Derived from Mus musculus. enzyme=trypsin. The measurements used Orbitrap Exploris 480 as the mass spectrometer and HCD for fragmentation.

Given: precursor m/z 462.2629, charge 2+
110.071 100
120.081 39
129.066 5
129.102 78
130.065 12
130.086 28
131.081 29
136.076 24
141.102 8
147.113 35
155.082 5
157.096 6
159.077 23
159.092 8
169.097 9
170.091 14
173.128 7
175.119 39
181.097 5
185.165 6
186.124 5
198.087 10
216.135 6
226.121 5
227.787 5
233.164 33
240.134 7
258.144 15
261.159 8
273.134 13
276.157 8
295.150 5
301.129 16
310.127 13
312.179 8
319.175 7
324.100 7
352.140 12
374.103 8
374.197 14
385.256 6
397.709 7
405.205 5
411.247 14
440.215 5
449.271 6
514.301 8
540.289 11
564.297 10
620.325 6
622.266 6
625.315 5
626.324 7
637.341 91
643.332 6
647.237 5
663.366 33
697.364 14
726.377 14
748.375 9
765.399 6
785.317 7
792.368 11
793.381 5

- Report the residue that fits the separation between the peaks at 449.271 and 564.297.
  With a residue mass of 115.027, aspartate (D) matches the gap of 115.026.

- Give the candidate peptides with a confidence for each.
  {"FIVDSSKK": 0.99}

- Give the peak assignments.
  - 129.102: y1-H2O
- 120.081: immonium F
- 147.113: y1
- 233.164: a2
- 663.366: y6
- 130.086: y1-NH3
- 564.297: y5
- 261.159: b2
- 449.271: y4
- 216.135: y4-H2O++

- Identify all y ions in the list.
  y1, y4, y5 and y6.

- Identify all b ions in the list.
  b2.